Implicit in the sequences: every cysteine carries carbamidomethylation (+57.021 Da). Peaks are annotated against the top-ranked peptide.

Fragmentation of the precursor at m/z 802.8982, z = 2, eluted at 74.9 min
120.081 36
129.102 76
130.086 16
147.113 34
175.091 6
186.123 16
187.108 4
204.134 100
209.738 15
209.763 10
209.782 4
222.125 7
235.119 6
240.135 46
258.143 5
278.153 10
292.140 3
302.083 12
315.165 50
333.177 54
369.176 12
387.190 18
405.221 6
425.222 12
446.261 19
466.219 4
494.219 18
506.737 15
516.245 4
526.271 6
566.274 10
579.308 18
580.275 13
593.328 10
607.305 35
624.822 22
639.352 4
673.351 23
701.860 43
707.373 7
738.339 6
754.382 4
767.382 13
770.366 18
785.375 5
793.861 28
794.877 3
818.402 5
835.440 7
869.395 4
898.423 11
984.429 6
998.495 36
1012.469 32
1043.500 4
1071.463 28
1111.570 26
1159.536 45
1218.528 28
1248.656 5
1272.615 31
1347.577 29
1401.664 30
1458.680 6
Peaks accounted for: 120.08 is Imm-F | 129.10 is y1-H2O | 130.09 is y1-NH3 | 147.11 is y1 | 175.09 is a2 | 186.12 is y2-H2O | 187.11 is y2-NH3 | 204.13 is y2 | 235.12 is int(PH) | 292.14 is int(GPH) | 315.17 is y3-H2O | 333.18 is y3 | 446.26 is y4 | 494.22 is b5 | 506.74 is b9^2 | 579.31 is a6 | 580.28 is b10^2 | 593.33 is y5 | 607.31 is b6 | 624.82 is y10^2 | 673.35 is y11^2 | 701.86 is y12^2 | 707.37 is y6 | 767.38 is y13^2 | 770.37 is b7 | 818.40 is y7-NH3 | 835.44 is y7 | 898.42 is b8 | 998.50 is y8 | 1012.47 is b9 | 1111.57 is y9 | 1159.54 is b10 | 1272.62 is b11 | 1401.66 is b12 | 1458.68 is b13
Top candidate: AMGPHLYQNFIEGK
Chance of being right: 99%
Also possible: nothing close
Molecular formula: C73H109N19O20S
Calculated mass: 1603.7817 Da
Precursor error: +0.1 ppm
Neutral mass: 1603.782 Da
Order not fixed by the main ion series: none
Probably mixed in: EKEFSDDDLTFMK (2+, m/z 802.86): 258.14 is b2 | 278.15 is y2 | 387.19 is b3 | 425.22 is y3 | 526.27 is y4 | 639.35 is y5 | 754.38 is y6 | 984.43 is y8 | 1071.46 is y9 | 1218.53 is y10 | 1347.58 is y11

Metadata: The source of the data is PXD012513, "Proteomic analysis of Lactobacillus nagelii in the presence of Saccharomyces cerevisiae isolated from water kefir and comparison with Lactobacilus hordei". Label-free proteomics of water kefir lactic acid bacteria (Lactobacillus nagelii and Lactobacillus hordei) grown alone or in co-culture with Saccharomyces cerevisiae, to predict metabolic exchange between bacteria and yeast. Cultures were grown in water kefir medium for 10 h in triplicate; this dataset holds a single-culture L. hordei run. Conditions of this sample: organism: Liquorilactobacillus hordei; strain: TMW 1.1822; material: whole culture cells; treatment: none (single culture); time: 10 hour; medium: water kefir medium. The protein sample was treated with trypsin for digestion. Recorded with HCD fragmentation (instrument: Q Exactive HF).